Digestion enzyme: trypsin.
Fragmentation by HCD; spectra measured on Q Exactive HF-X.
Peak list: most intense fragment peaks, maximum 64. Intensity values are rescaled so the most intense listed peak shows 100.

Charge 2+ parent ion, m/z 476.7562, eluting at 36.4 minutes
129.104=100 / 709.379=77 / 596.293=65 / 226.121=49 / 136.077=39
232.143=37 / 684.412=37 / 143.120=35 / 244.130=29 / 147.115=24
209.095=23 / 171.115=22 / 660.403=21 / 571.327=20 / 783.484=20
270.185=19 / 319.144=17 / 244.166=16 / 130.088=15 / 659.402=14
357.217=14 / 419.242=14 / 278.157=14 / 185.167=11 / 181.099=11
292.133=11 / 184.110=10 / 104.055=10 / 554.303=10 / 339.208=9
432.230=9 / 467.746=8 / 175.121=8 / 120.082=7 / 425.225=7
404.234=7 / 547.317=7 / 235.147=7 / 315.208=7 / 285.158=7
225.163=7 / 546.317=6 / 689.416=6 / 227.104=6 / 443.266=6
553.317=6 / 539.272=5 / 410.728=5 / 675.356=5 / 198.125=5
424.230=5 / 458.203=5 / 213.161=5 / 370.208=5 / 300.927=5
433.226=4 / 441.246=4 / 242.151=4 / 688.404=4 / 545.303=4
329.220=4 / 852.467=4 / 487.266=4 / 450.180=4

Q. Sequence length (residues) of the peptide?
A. Its length is 8 residues.

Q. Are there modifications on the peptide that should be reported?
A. The answer is no.

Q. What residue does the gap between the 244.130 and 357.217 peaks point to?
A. The match is leucine or isoleucine (L/I): gap 113.087, residue mass 113.084.

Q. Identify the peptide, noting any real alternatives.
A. DKIGNFMK
Est. probability: 99%
Could also be: none

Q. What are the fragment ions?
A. y1-18 (129.104), y6 (709.379), y5 (596.293), b2-18 (226.121), b2 (244.130), y1 (147.115), int(GNF) (319.144), y1-17 (130.088), b3 (357.217), y7^2+ (419.242), y2 (278.157), immonium M (104.055), b3-18 (339.208), int(IGNF) (432.230), precursor-18^2+ (467.746), immonium F (120.082), y3 (425.225), int(IGN) (285.158), b2-17 (227.104), y4 (539.272), y7-17^2+ (410.728), b6 (675.356), a3 (329.220)

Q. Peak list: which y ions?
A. y1, y2, y3, y4, y5, y6 and y7.

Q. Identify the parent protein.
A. Capsular polysaccharide biosynthesis protein CpsC (KIJ12_08765, A0A9Q3SYL5, Leuconostoc gasicomitatum), residues 185 to 192; the same sequence is also encoded elsewhere (other genes: 1).

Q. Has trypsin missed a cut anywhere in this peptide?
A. Yes; the enzyme missed 1, after K2.

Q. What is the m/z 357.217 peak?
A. The identity of the m/z 357.217 peak is b3: the first 3 residues (DKI), charge 1+.